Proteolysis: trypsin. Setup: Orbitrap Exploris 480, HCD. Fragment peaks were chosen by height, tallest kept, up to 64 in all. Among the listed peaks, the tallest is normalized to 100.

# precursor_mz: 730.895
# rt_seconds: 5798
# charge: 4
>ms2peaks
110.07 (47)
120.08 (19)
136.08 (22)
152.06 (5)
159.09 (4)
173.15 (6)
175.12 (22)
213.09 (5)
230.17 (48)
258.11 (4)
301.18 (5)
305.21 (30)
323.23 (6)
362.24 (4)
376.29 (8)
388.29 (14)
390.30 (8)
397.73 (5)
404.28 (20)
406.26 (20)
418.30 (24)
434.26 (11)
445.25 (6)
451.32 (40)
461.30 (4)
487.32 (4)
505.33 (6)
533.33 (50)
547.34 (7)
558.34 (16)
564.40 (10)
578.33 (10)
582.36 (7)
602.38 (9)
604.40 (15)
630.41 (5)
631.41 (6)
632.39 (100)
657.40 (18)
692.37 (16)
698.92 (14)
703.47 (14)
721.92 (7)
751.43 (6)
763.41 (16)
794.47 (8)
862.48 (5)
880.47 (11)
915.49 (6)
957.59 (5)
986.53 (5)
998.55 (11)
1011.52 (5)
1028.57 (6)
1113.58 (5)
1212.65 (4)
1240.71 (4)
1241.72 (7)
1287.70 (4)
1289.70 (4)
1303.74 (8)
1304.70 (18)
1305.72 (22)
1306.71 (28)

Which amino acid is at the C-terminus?
Arginine (R).

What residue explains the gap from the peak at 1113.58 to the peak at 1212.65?
The separation is 99.07, consistent with valine (V) at residue mass 99.07.

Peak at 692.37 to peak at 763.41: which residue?
They sit 71.04 apart, and that matches alanine (A) (residue mass 71.04).

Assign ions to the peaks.
175.12 y1, 445.25 y4, 558.34 y5, 657.40 y6, 794.47 y7, 397.73 y7++, 998.55 y9, 1113.58 y10, 1212.65 y11, 986.53 y15++, 418.30 b1, 578.33 b2, 692.37 b3, 763.41 b4, 862.48 b5, 390.30 a1, 110.07 immonium H, 120.08 immonium F, 305.21 tag ion

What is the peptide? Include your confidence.
[TMTpro]-IC[Carbamidomethyl]NAVSPDK[TMTpro]DVDGFHVINVGR 99%

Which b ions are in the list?
b1, b2, b3, b4 and b5.

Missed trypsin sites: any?
1, located after K9.

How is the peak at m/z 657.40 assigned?
It is y6 at m/z 657.40: the last 6 residues (VINVGR), charge 1+.

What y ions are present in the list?
y1, y4, y5, y6, y7, y9, y10, y11 and y15.